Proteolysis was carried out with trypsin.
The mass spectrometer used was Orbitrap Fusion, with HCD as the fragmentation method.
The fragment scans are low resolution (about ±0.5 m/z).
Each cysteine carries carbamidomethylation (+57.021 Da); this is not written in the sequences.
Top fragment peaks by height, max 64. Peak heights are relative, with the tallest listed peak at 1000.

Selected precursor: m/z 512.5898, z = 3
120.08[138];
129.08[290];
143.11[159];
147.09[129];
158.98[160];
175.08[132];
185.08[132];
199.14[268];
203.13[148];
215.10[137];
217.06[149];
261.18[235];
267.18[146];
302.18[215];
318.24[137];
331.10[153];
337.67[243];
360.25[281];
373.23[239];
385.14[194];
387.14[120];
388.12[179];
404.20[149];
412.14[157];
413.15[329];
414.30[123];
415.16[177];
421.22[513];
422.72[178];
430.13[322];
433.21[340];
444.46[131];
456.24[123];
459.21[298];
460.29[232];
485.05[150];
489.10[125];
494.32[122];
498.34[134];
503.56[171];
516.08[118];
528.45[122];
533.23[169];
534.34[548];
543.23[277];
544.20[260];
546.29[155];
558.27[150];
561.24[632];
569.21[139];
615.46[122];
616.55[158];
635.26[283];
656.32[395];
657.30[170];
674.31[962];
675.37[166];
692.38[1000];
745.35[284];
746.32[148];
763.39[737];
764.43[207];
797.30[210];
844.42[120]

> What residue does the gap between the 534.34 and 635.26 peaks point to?
Difference 100.92, in line with threonine (T) (residue mass 101.05).

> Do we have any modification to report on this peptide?
No modification to report.

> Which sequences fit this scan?
QSDVMIVAGTLCNK
Estimated probability: 99%

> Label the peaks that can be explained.
mz,ion
147.09,y1
261.18,y2
421.22,y3
534.34,y4
635.26,y5
692.38,y6
763.39,y7
331.10,b3
430.13,b4
561.24,b5
674.31,b6
387.14,b7^2+
844.42,b8
558.27,b11^2+
129.08,y1-18
404.20,y3-17
413.15,b4-17
543.23,b5-18
656.32,b6-18
533.23,a5
422.72,b8^2+ or y8-18^2+
414.30,b4-17 13C
764.43,y7 13C

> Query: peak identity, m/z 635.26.
m/z 635.26, ion y5, the last 5 residues (TLCNK), charge 1+.